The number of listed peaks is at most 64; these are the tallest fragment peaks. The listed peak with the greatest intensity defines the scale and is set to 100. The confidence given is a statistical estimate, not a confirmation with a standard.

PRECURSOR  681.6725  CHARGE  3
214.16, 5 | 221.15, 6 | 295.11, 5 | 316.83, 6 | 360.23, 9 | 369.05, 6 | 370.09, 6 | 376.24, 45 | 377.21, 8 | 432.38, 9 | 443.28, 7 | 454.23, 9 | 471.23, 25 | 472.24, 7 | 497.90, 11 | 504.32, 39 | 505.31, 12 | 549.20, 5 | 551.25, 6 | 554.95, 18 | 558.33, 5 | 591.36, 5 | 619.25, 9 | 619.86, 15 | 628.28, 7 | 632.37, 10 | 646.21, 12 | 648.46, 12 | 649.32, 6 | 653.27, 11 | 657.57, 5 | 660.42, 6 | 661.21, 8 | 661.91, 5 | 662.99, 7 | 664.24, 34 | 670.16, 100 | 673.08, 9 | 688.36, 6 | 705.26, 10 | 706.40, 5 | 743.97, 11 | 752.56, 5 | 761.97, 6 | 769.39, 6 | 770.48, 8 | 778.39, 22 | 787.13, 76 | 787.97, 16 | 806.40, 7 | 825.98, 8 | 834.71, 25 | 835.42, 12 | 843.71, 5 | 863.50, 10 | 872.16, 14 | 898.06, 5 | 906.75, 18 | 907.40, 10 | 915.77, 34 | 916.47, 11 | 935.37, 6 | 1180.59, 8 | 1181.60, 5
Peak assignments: y1 +K[TMT6plex] (376.24) | y2 +Q (504.32) | y3 +Q (632.37) | y3²⁺ (316.83) | y4²⁺ +S (360.23) | y6 +GS (863.50) | y6²⁺ (432.38) | y7²⁺ +M (497.90) | y8²⁺ +N (554.95) | y10²⁺ +TE (670.16) | y12²⁺ +SF (787.13) | y14²⁺ +GI (872.16) | y15²⁺ +S (915.77) | b2 +NV (214.16) | b5 +SGI (471.23) | b6 +S (558.33) | b7 +F (705.26) | b9 +TE (935.37) | b11 +NM (1180.59) | b13²⁺ +GS (662.99) | b15²⁺ +SQ (770.48) | b5-NH3 (454.23) | b7-NH3 (688.36) | a5 (443.28) | y9²⁺ or b12²⁺ (619.25) | y1+i (377.21) | b5+i (472.24) | y2+i (505.31) | b11+i (1181.60)
Proposed peptide: NVSGISFTENMGSSQQK[TMT6plex], 99%
Mods: a TMT 6/10/11-plex tag on K17 | Chemical formula: C82[13C]4H140N23[15N]O31S | Theoretical neutral mass: 2041.9942 Da | Mass error: +0.7 ppm | Intensity explained: 60% | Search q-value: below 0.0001 | Protein match: E3 SUMO-protein ligase RanBP2 (RANBP2, P49792) | Order taken from the database: N1-V2, G4-I5, T8-E9, G12-S13

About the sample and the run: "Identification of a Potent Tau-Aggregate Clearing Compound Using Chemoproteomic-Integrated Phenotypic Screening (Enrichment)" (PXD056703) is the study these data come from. The material is from Homo sapiens. The digesting enzyme was trypsin. The peptide ions were fragmented by CID; the mass spectrometer was Orbitrap Fusion Lumos. MS2 resolution: low (0.5 m/z tolerance).